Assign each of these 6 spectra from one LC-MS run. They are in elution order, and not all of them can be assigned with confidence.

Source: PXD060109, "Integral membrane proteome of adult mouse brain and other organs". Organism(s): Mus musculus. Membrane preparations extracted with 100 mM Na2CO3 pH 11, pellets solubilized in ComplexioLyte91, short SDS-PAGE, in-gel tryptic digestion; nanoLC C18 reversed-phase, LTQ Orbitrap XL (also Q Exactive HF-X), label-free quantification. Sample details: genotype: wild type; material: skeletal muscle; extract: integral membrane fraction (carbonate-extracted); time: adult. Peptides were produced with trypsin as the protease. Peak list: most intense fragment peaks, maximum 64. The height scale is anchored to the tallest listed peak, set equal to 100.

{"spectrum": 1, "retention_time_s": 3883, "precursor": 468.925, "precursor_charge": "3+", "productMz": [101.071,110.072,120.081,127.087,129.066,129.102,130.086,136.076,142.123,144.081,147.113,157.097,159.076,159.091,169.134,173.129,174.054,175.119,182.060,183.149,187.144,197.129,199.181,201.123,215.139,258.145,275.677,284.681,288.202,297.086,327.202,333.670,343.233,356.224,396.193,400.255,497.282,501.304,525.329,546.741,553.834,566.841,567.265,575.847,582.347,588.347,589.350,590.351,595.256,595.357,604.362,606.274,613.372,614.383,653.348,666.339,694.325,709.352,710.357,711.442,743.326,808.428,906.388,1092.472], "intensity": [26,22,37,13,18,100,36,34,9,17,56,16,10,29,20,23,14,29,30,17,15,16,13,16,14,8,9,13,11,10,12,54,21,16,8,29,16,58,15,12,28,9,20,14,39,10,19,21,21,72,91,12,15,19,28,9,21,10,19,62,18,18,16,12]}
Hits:
  VGTT(+79.97)RVPLTGPVK | probable, 95%
Calculated mass: 1403.7538 Da
Fragment annotation: 129.102 is a2, 130.086 is y1-NH3, 147.113 is y1, 157.097 is b2, 159.076 is GT internal, 169.134 is VP-CO internal, 187.144 is LT-CO internal, 197.129 is VP internal, 215.139 is LT internal, 258.145 is b3, 343.233 is y3, 356.224 is y7++, 396.193 is b7++, 400.255 is y4, 497.282 is b5-H3PO4, 501.304 is y5, 525.329 is y10-H3PO4++, 567.265 is a5, 575.847 is y11-H3PO4++, 595.256 is b5, 604.362 is y12-H3PO4++, 614.383 is y6, 653.348 is y12++, 694.325 is b6, 711.442 is y7

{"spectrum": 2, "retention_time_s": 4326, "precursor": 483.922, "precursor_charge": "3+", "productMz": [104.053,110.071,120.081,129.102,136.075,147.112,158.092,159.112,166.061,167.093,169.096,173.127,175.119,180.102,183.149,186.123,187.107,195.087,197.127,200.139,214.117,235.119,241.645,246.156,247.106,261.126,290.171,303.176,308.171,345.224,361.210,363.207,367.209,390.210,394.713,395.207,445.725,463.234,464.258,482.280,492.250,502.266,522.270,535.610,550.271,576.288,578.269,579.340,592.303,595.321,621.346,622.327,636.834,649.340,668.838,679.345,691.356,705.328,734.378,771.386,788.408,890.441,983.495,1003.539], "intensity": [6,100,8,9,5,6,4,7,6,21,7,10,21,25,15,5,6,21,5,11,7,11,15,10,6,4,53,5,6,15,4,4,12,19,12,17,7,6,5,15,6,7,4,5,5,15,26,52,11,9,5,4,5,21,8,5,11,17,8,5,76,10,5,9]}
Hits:
  IM(+15.99)SVIK(+57.02)EWGTGR | favoured, 75%
Fragment annotation: 104.053 is imm(M), 158.092 is y1-NH3, 175.119 is y1, 197.127 is b2-CH4SO, 261.126 is b2, 390.210 is y4, 445.725 is y7++, 502.266 is y8++, 522.270 is b8-NH3++, 576.288 is y5, 595.321 is y10++, 636.834 is y11-CH4SO++, 668.838 is y11++, 705.328 is y6, 890.441 is y7, 1003.539 is y8

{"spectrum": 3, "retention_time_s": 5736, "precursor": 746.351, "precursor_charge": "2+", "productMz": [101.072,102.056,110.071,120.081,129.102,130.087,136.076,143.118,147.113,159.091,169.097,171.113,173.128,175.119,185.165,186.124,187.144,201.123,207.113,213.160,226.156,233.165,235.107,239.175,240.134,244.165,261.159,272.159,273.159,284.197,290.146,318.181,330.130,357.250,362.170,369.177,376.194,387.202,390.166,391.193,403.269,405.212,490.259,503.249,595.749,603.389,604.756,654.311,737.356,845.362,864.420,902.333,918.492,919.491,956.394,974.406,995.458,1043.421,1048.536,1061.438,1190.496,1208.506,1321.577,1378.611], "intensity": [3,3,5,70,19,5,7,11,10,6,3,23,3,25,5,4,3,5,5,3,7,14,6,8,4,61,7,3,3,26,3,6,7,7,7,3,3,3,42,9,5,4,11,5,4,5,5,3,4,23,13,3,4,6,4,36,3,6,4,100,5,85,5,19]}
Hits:
  IGIFSEN(-17.03)EEVTDR | favoured, 70%
Fragment annotation: 102.056 is imm(E), 120.081 is imm(F), 143.118 is a2, 171.113 is b2, 173.128 is VT-CO internal, 175.119 is y1, 201.123 is VT internal, 207.113 is FS-CO internal, 233.165 is IF-CO internal, 235.107 is FS internal, 261.159 is IF internal, 284.197 is b3, 290.146 is y2, 318.181 is GIF internal, 391.193 is y3, 405.212 is GIFS internal, 490.259 is y4, 595.749 is y10-H2O++, 604.756 is y10++, 845.362 is y7, 956.394 is y8-H2O, 974.406 is y8, 1043.421 is y9-H2O, 1061.438 is y9, 1190.496 is y10-H2O, 1208.506 is y10, 1378.611 is y12

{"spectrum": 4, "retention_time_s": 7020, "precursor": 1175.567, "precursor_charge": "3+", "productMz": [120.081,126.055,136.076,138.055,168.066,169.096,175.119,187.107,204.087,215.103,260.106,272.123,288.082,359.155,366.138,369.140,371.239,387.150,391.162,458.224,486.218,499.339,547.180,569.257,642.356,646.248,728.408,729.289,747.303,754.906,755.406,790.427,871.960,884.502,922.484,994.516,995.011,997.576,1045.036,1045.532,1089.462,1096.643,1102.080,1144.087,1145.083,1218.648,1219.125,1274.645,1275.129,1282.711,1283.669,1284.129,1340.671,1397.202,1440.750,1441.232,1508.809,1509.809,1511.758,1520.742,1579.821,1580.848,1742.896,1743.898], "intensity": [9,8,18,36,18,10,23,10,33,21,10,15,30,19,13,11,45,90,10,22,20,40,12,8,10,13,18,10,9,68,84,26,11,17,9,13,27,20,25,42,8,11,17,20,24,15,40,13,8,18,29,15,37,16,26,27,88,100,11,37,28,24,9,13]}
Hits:
  VDGDVC(+57.02)SLNEFSITGSTYAPEGEVLK(+27.99)NDKPVR | favoured, 80%
  VDGDVC(+57.02)SLNEFSITGSTYAPEGEVLKNDK(+27.99)PVR | outside chance, 10%
Same sequence; the site is what is uncertain.
Fragment annotation (first sequence): 120.081 is imm(F), 136.076 is imm(Y), 169.096 is AP internal, 175.119 is y1, 187.107 is a2, 215.103 is b2, 260.106 is VC(+57.02) internal, 272.123 is b3, 288.082 is DGD internal, 359.155 is a4, 369.140 is b4-H2O, 371.239 is y3, 387.150 is b4, 391.162 is NEF internal, 458.224 is a5, 486.218 is b5, 499.339 is y4, 646.248 is b6, 728.408 is y6, 754.906 is y13++, 755.406 is y13++ 13C, 790.427 is y14++, 871.960 is y15++, 884.502 is y7, 922.484 is y16++, 994.516 is y18++, 995.011 is y18++ 13C, 997.576 is y8, 1045.036 is y19++, 1045.532 is y19++ 13C, 1089.462 is b10, 1096.643 is y9, 1145.083 is y21++, 1218.648 is y22++, 1274.645 is y23-NH3++, 1282.711 is y11, 1508.809 is y13, 1509.809 is y13 13C, 1579.821 is y14, 1742.896 is y15, 1743.898 is y15 13C

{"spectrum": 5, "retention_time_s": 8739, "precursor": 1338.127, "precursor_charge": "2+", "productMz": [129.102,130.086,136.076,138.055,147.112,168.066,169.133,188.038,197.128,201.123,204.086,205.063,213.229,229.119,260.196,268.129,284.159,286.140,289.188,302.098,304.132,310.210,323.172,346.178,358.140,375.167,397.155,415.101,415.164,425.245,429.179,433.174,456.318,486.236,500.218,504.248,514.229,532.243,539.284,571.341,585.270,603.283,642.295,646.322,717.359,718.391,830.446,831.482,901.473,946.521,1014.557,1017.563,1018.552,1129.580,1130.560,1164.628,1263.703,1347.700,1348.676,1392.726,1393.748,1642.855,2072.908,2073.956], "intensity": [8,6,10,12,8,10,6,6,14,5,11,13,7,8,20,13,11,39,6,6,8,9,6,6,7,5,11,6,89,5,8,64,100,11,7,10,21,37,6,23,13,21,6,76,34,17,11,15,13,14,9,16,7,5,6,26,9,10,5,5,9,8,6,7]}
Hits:
  (+27.99)-TVGM(+15.99)VAGDEESYEVFADLFDPVIK | probable, 85%
Calculated mass: 2674.2360 Da
Fragment annotation: 129.102 is y1-H2O, 130.086 is y1-NH3, 136.076 is imm(Y), 147.112 is y1, 169.133 is PV-CO internal, 197.128 is PV internal, 201.123 is a2, 205.063 is GM(+15.99) internal, 229.119 is b2, 260.196 is y2, 268.129 is b3-H2O, 286.140 is b3, 302.098 is GDE internal, 304.132 is VGM(+15.99) internal, 310.210 is PVI internal, 375.167 is GM(+15.99)VA internal, 415.164 is b4-H2O, 433.174 is b4, 456.318 is y4, 504.248 is a5, 514.229 is b5-H2O, 532.243 is b5, 539.284 is b6-CH4SO, 571.341 is y5, 585.270 is b6-H2O, 603.283 is b6, 642.295 is b7-H2O, 831.482 is y7, 946.521 is y8, 1017.563 is y9, 1164.628 is y10, 1263.703 is y11, 1392.726 is y12, 1642.855 is y14

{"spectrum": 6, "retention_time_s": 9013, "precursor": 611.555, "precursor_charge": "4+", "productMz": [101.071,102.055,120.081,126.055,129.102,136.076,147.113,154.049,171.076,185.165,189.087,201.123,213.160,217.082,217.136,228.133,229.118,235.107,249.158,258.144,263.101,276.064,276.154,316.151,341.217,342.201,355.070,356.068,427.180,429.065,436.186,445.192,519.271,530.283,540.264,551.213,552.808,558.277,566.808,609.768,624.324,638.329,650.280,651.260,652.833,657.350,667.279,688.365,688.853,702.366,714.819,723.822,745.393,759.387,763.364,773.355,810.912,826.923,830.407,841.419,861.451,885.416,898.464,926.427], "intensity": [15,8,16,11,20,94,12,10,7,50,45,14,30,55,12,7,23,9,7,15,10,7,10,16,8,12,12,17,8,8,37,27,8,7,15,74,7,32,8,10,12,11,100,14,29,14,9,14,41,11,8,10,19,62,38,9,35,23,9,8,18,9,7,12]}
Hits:
  SEVELVQIVIDGVNYLVDC(+57.02)EK plus a sodium ion in place of a proton (+21.982 Da), site not determined | probable, 90%
Fragment annotation: 101.071 is imm(Q), 102.055 is imm(E), 129.102 is y1-H2O, 136.076 is imm(Y), 147.113 is y1, 185.165 is LV-CO internal, 189.087 is a2, 201.123 is EV-CO internal, 213.160 is LV internal, 217.082 is b2, 228.133 is VQ internal, 229.118 is EV internal, 258.144 is y2-H2O, 276.064 is DC(+57.02) internal, 276.154 is y2, 316.151 is b3, 341.217 is LVQ internal, 342.201 is VEL internal, 427.180 is b4-H2O, 436.186 is y3, 445.192 is b4, 530.283 is a5, 540.264 is b5-H2O, 551.213 is y4, 558.277 is b5, 650.280 is y5, 657.350 is b6, 714.819 is y12-H2O++, 723.822 is y12++, 763.364 is y6, 773.355 is y13++, 885.416 is y15-NH3++, 926.427 is y7